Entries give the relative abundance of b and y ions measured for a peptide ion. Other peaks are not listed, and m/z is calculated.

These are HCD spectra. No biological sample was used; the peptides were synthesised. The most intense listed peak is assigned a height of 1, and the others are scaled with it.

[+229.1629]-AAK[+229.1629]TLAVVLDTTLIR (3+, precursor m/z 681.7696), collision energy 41
Masse 175.119, Int. 0.55 [y1]
Masse 288.203, Int. 0.07 [y2]
Masse 301.207, Int. 0.18 [b1]
Masse 365.255, Int. 0.11 [b3++]
Masse 372.244, Int. 0.11 [b2]
Masse 401.287, Int. 0.07 [y3]
Masse 415.779, Int. 0.33 [b4++]
Masse 472.321, Int. 0.52 [b5++]
Masse 502.335, Int. 0.06 [y4]
Masse 507.839, Int. 1.00 [b6++]
Masse 557.373, Int. 0.90 [b7++]
Masse 603.382, Int. 0.82 [y5]
Masse 606.908, Int. 0.65 [b8++]
Masse 663.450, Int. 0.15 [b9++]
Masse 718.409, Int. 0.15 [y6]
Masse 720.963, Int. 0.42 [b10++]
Masse 729.502, Int. 0.02 [b3]
Masse 771.487, Int. 0.05 [b11++]
Masse 822.011, Int. 0.02 [b12++]
Masse 830.550, Int. 0.02 [b4]
Masse 831.493, Int. 0.19 [y7]
Masse 836.532, Int. 0.03 [y13++]
Masse 872.051, Int. 0.05 [y14++]
Masse 930.562, Int. 0.18 [y8]
Masse 1014.671, Int. 0.05 [b6]
Masse 1029.630, Int. 0.11 [y9]
Masse 1100.667, Int. 0.15 [y10]
Masse 1113.740, Int. 0.03 [b7]
Masse 1212.808, Int. 0.01 [b8]
Masse 1213.751, Int. 0.07 [y11]
Masse 1314.799, Int. 0.05 [y12]

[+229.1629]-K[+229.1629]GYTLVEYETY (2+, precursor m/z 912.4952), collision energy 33
Masse 182.081, Int. 0.15 [y1]
Masse 283.129, Int. 0.22 [y2]
Masse 412.171, Int. 0.01 [y3]
Masse 511.326, Int. 0.50 [b5++]
Masse 560.860, Int. 0.46 [b6++]
Masse 587.428, Int. 0.06 [b1]
Masse 625.381, Int. 1.00 [b7++]
Masse 644.450, Int. 0.02 [b2]
Masse 706.913, Int. 0.24 [b8++]
Masse 771.434, Int. 0.28 [b9++]
Masse 807.513, Int. 0.03 [b3]
Masse 821.958, Int. 0.06 [b10++]
Masse 908.561, Int. 0.05 [b4]
Masse 1021.645, Int. 0.07 [b5]
Masse 1120.713, Int. 0.07 [b6]
Masse 1249.756, Int. 0.09 [b7]
Masse 1412.819, Int. 0.01 [b8]
Masse 1541.862, Int. 0.01 [b9]

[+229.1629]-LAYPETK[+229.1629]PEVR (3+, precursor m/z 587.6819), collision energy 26
Masse 175.119, Int. 0.19 [y1]
Masse 274.187, Int. 0.83 [y2]
Masse 343.254, Int. 0.10 [b1]
Masse 414.291, Int. 0.09 [b2]
Masse 429.274, Int. 0.01 [y5++]
Masse 479.798, Int. 0.26 [y6++]
Masse 500.283, Int. 0.08 [y4]
Masse 577.355, Int. 0.17 [b3]
Masse 592.845, Int. 0.12 [y8++]
Masse 631.381, Int. 0.34 [b7++]
Masse 674.377, Int. 0.08 [y9++]
Masse 679.908, Int. 0.01 [b8++]
Masse 709.896, Int. 0.13 [y10++]
Masse 744.429, Int. 1.00 [b9++]
Masse 793.963, Int. 0.17 [b10++]
Masse 803.450, Int. 0.50 [b5]
Masse 958.588, Int. 0.01 [y6]
Masse 1184.684, Int. 0.02 [y8]

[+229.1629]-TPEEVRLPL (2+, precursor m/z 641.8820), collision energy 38
Masse 229.155, Int. 0.71 [y2]
Masse 331.218, Int. 0.96 [b1]
Masse 342.239, Int. 0.07 [y3]
Masse 471.266, Int. 0.96 [b6++]
Masse 476.777, Int. 0.07 [y8++]
Masse 498.340, Int. 0.07 [y4]
Masse 527.808, Int. 0.18 [b7++]
Masse 557.313, Int. 0.21 [b3]
Masse 576.335, Int. 0.04 [b8++]
Masse 597.408, Int. 0.61 [y5]
Masse 686.356, Int. 0.68 [b4]
Masse 726.451, Int. 0.18 [y6]
Masse 785.424, Int. 0.18 [b5]
Masse 855.493, Int. 0.07 [y7]
Masse 952.546, Int. 1.00 [y8]
Masse 1054.609, Int. 0.07 [b7]

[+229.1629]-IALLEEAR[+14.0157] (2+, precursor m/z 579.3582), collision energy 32
Masse 189.135, Int. 0.44 [y1]
Masse 260.172, Int. 1.00 [y2]
Masse 343.254, Int. 0.37 [b1]
Masse 389.214, Int. 0.17 [y3]
Masse 414.291, Int. 0.18 [b2]
Masse 518.257, Int. 0.04 [y4]
Masse 527.375, Int. 0.21 [b3]
Masse 631.341, Int. 0.08 [y5]
Masse 640.460, Int. 0.19 [b4]
Masse 744.425, Int. 0.09 [y6]
Masse 769.502, Int. 0.32 [b5]
Masse 815.462, Int. 0.38 [y7]
Masse 898.545, Int. 0.58 [b6]
Masse 969.582, Int. 0.19 [b7]

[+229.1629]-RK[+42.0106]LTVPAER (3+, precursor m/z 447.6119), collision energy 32
Masse 175.119, Int. 0.75 [y1]
Masse 193.639, Int. 0.04 [b1++]
Masse 236.629, Int. 0.26 [y4++]
Masse 278.692, Int. 0.10 [b2++]
Masse 304.162, Int. 0.02 [y2]
Masse 335.234, Int. 0.05 [b3++]
Masse 375.199, Int. 0.10 [y3]
Masse 385.758, Int. 0.15 [b4++]
Masse 435.292, Int. 0.20 [b5++]
Masse 472.251, Int. 1.00 [y4]
Masse 483.819, Int. 0.07 [b6++]
Masse 519.337, Int. 0.13 [b7++]
Masse 571.320, Int. 0.09 [y5]
Masse 583.858, Int. 0.12 [b8++]
Masse 672.367, Int. 0.09 [y6]
Masse 770.509, Int. 0.03 [b4]
Masse 785.452, Int. 0.03 [y7]
Masse 869.577, Int. 0.04 [b5]

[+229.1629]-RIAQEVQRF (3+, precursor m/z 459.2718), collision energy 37
Masse 166.086, Int. 0.22 [y1]
Masse 193.639, Int. 0.20 [b1++]
Masse 285.700, Int. 0.08 [b3++]
Masse 322.187, Int. 0.07 [y2]
Masse 349.729, Int. 0.17 [b4++]
Masse 414.250, Int. 1.00 [b5++]
Masse 450.246, Int. 0.30 [y3]
Masse 463.785, Int. 0.36 [b6++]
Masse 527.814, Int. 0.50 [b7++]
Masse 549.314, Int. 0.50 [y4]
Masse 570.393, Int. 0.21 [b3]
Masse 678.357, Int. 0.43 [y5]
Masse 806.416, Int. 0.19 [y6]
Masse 827.494, Int. 0.25 [b5]
Masse 877.453, Int. 0.16 [y7]
Masse 926.562, Int. 0.08 [b6]
Masse 990.537, Int. 0.06 [y8]

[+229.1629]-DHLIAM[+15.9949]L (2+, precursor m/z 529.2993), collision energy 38
Masse 132.102, Int. 0.02 [y1]
Masse 279.137, Int. 0.17 [y2]
Masse 345.197, Int. 0.16 [b1]
Masse 350.174, Int. 0.07 [y3]
Masse 354.716, Int. 0.30 [b4++]
Masse 390.234, Int. 0.30 [b5++]
Masse 463.752, Int. 0.04 [b6++]
Masse 482.256, Int. 1.00 [b2]
Masse 595.340, Int. 0.88 [b3]
Masse 708.424, Int. 0.26 [b4]
Masse 779.461, Int. 0.11 [b5]

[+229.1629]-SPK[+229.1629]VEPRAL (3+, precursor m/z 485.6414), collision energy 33
Masse 132.102, Int. 0.02 [y1]
Masse 203.139, Int. 0.02 [y2]
Masse 317.202, Int. 0.07 [b1]
Masse 386.260, Int. 0.03 [b3++]
Masse 435.794, Int. 0.07 [b4++]
Masse 456.293, Int. 0.49 [y4]
Masse 500.316, Int. 1.00 [b5++]
Masse 548.842, Int. 0.01 [b6++]
Masse 569.861, Int. 0.11 [y8++]

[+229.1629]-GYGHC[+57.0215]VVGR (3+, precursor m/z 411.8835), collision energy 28
Masse 175.119, Int. 0.25 [y1]
Masse 232.140, Int. 0.11 [y2]
Masse 295.658, Int. 0.09 [y5++]
Masse 322.671, Int. 0.53 [b4++]
Masse 331.209, Int. 0.43 [y3]
Masse 364.187, Int. 0.14 [y6++]
Masse 402.687, Int. 0.51 [b5++]
Masse 430.277, Int. 0.68 [y4]
Masse 450.255, Int. 0.10 [b2]
Masse 452.221, Int. 0.09 [b6++]
Masse 501.755, Int. 0.05 [b7++]
Masse 507.276, Int. 0.84 [b3]
Masse 590.308, Int. 1.00 [y5]
Masse 644.335, Int. 0.28 [b4]